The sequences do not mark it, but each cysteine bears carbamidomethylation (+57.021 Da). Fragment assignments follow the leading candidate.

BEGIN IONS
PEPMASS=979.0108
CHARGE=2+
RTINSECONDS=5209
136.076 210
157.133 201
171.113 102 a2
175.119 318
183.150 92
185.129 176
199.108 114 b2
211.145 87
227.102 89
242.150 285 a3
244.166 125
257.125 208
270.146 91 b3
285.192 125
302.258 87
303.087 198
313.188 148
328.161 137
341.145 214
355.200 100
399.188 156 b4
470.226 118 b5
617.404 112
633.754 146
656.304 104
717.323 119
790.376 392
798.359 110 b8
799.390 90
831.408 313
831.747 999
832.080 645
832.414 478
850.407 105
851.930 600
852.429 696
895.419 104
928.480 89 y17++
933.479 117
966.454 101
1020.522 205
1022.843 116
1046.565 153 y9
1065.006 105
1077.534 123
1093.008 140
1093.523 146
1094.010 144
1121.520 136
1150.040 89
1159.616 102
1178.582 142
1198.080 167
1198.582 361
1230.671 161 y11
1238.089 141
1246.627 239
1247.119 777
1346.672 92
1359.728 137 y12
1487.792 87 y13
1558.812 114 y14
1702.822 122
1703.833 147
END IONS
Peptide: TPAEAQEAINTLLDTELK
Assignment confidence: probable, 90%
Competing matches: none
Modified residues: none; Formula: C84H141N21O32; Calculated mass: 1956.0052 Da; Intensity explained: 13%; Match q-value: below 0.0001; From protein: RRM domain-containing protein (Esi_0174_0047, D8LGN3); Protein positions: 98-115; Organism: Ectocarpus siliculosus; Precursor neutral mass: 1956.007 Da

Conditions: The sample material stems from Ectocarpus siliculosus. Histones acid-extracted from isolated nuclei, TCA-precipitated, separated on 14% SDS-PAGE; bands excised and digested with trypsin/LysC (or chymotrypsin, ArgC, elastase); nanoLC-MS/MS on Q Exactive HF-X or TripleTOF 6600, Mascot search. Recorded for this sample: strain: Ec32; material: histones from isolated nuclei; extract: acid-extracted histones, SDS-PAGE gel band, protease digest. The digesting enzyme was trypsin. Mass spectrometer Q Exactive HF-X, fragmentation HCD.